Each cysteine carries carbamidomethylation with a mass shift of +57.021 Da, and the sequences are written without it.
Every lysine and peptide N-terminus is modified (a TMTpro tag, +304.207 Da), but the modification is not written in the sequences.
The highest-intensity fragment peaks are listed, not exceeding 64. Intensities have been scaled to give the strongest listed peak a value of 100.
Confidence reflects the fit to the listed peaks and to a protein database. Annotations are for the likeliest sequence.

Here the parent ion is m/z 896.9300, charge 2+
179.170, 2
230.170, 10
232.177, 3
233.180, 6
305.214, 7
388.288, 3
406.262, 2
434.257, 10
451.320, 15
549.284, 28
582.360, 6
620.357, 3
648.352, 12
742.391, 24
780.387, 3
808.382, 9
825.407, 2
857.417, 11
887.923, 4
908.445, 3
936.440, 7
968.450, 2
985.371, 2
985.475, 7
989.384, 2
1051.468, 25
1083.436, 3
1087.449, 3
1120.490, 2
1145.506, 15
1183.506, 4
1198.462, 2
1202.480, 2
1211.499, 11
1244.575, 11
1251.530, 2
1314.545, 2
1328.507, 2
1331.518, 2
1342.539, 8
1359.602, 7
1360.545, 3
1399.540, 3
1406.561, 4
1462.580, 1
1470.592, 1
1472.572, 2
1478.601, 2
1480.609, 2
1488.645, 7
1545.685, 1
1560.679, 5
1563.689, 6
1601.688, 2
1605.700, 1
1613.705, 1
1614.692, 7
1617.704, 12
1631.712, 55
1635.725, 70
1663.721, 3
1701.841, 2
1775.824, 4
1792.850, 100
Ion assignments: prec (1792.850); b_2 (549.284); b_6 (1051.468); y_3 (742.391); y_1 (451.320); y_6 (1145.506); b_3 (648.352); y_7 (1244.575); b_7 (1211.499); y_4 (857.417); b_1 (434.257); b_4 (808.382); b_8 (1342.539); b_5 (936.440); y_8 (1359.602); tag ion (305.214); y_5 (985.475); y_2 (582.360); a_7 (1183.506); prec-H2O++ (887.923); a_4 (780.387); a_3 (620.357); a_5 (908.445); y_5-NH3 (968.450); a_8 (1314.545); a_1 (406.262)
Interpretation: EDVCQDCMK
Match confidence: near certain, 99%
PTMs: only the fixed ones | Calculated mass: 1791.8451 Da | Precursor error: +0.2 ppm | Bonds covered: 8 of 8 | Protein's organism: Rattus norvegicus | Neutral mass: 1791.845 Da | Cleavage: one end was not made by the enzyme | Stretches of unproven order: none

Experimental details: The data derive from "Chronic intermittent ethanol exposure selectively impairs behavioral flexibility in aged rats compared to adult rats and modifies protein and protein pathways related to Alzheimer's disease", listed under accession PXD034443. Taxonomy: Rattus norvegicus. Conditions of this sample: material: hippocampus; time: aged (70 weeks old at start); tmt mix: ethanol gavage and water gavage rats; fraction: 13. Digestion enzyme: trypsin. Spectrometer: Q Exactive HF.